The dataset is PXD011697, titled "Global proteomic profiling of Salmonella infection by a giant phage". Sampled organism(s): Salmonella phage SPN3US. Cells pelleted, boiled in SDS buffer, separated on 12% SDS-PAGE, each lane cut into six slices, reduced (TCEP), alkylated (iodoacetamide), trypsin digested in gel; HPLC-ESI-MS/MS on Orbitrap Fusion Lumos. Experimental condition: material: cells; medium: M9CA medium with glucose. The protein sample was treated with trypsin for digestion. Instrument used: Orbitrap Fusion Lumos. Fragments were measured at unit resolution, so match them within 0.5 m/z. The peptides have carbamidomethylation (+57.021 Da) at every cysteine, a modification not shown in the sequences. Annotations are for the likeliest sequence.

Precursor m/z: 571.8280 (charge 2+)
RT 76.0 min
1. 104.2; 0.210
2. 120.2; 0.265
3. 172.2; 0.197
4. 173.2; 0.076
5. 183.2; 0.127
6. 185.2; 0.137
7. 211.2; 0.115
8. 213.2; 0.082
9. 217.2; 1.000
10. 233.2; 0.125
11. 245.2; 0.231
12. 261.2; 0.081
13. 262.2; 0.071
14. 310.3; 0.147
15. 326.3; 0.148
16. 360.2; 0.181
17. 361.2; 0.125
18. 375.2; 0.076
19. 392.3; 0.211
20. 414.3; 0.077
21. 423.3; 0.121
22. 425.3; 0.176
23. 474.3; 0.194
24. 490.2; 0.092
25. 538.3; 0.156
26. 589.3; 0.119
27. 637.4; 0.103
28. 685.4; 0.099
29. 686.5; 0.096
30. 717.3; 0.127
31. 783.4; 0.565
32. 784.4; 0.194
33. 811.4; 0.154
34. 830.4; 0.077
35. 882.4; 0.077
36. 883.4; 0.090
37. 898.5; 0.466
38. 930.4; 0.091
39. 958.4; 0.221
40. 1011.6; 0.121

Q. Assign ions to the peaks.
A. y3 = 361.2; y4 = 474.3; y6 = 686.5; y7 = 783.4; y7 2+ = 392.3; y8 = 898.5; y9 = 1011.6; b2 = 245.2; b3 = 360.2; a2 = 217.2; y7 isotope = 784.4

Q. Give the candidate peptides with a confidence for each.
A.
1) MLDPLVIVDK: very high, 99%

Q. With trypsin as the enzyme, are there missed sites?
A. Missed cleavages: none.

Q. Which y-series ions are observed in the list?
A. y3, y4, y6, y7, y8 and y9.